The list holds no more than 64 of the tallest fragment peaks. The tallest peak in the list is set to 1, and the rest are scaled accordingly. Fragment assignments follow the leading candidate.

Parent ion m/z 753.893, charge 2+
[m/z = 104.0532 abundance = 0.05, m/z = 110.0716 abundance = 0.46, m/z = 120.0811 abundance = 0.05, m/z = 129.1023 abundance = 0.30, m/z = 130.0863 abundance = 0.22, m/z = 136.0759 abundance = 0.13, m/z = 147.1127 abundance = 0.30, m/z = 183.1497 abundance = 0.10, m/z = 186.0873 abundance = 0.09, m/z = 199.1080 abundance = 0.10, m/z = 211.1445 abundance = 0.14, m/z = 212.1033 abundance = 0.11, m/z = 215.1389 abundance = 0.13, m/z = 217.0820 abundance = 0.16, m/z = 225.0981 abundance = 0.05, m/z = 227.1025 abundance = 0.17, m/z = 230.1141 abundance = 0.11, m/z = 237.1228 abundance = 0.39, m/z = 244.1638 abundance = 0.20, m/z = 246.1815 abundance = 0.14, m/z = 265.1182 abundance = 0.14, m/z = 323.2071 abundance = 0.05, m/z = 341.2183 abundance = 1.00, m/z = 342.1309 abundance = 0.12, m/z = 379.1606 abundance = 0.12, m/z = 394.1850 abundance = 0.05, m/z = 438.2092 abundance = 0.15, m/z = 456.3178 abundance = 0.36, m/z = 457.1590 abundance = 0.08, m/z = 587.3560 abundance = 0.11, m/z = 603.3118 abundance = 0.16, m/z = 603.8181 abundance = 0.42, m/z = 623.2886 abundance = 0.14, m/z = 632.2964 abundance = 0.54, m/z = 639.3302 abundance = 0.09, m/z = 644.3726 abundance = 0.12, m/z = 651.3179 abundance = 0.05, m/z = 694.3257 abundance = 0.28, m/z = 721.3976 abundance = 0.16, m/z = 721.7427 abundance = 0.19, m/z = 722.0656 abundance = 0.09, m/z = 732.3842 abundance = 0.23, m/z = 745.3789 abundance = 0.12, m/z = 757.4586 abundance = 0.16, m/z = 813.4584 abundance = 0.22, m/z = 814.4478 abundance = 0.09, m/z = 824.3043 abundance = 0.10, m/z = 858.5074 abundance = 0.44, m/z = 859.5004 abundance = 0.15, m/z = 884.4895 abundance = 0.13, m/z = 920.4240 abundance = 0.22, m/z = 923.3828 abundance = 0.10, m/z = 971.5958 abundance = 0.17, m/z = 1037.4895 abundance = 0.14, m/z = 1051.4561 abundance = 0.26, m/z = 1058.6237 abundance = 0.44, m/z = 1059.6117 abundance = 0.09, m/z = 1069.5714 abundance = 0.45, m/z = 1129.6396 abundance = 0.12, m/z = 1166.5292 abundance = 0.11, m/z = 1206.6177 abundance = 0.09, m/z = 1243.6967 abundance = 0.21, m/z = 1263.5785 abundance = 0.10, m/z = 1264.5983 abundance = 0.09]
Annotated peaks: y1 +K = 147.1127; y2 +V = 246.1815; y4 +PL = 456.3178; y5 +M = 587.3560; y7 +PE = 813.4584; y8 +A = 884.4895; y10 +GQ = 1069.5714; y11 +H = 1206.6177; y11^2+ = 603.8181; y12^2+ +A = 639.3302; b2 +[+43.0058]-SV = 230.1141; b4 +AH = 438.2092; b6 +GQ = 623.2886; b7 +A = 694.3257; b9 +PE = 920.4240; b10 +M = 1051.4561; y1-H2O = 129.1023; y1-NH3 = 130.0863; b2-H2O = 212.1033; precursor-NH3^2+ = 745.3789; internal AHGQ = 394.1850; imm M = 104.0532; imm H = 110.0716
Proposed sequence: [+43.0058]-SVAHGQAPEMPLVK
Estimated confidence: almost certain
Lower-ranked matches: none found
PTMs: carbamylation on the N-terminus
Matched intensity: 40%
Neutral mass: 1505.771 Da
Order not fixed by the main ion series: S1-V2, G5-Q6, P8-E9, P11-L12

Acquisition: This sample is of Homo sapiens origin. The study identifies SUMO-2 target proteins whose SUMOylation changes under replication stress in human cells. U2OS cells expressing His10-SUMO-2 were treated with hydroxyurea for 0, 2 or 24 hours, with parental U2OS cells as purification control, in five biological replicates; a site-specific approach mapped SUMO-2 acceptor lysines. Sample conditions: strain: U2OS; treatment: hydroxyurea; time: 24 h; extract: His10-SUMO-2 conjugate purification (denaturing). The protease here was trypsin. Ion dissociation was performed by HCD.